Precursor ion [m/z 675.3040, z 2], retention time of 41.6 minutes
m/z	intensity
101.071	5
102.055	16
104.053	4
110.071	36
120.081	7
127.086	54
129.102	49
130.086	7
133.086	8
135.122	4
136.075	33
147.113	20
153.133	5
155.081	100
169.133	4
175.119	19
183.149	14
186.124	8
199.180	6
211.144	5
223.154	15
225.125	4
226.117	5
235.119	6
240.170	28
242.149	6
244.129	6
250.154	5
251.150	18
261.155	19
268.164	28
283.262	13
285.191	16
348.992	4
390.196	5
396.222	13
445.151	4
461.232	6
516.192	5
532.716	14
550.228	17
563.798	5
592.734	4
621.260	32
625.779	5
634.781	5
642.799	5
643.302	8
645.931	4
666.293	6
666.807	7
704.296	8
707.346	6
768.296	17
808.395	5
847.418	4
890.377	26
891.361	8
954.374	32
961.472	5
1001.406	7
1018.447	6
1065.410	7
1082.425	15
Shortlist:
  GPIQWM[Oxidation]AC[Carbamidomethyl]ENK (confidence 99%)
PTMs: oxidation on M6 and carbamidomethylation on C8 | Mass error: +2.3 ppm | Intensity explained: 65% | Source protein: Voltage-dependent calcium channel subunit alpha-2/delta-1 (Cacna2d1, O08532) | Measured neutral mass: 1348.593 Da
Peak identities: immonium Q (101.071) | immonium E (102.055) | immonium M (104.053) | a2 (127.086) | y1-H2O (129.102) | y1-NH3 (130.086) | y1 (147.113) | b2 (155.081) | int(PI-CO) (183.149) | int(PI) (211.144) | a3 (240.170) | int(IQ) (242.149) | y2-NH3 (244.129) | b3-H2O (250.154) | y2 (261.155) | b3 (268.164) | y3 (390.196) | b4 (396.222) | y8-H2O++ (532.716) | y4 (550.228) | y5 (621.260) | precursor-CH4SO++ (643.302) | precursor-H2O++ (666.293) | y6-CH4SO (704.296) | y6 (768.296) | y7-CH4SO (890.377) | y7 (954.374) | y8-NH3 (1065.410) | y8 (1082.425)

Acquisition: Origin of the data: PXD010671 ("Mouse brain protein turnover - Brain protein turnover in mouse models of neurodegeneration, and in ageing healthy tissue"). The sample was obtained from Mus musculus. Recorded for this sample: medium: heavy lysine (13C6-lysine) diet. Protease for the digest: trypsin. MS/MS on Q Exactive, fragmentation by HCD.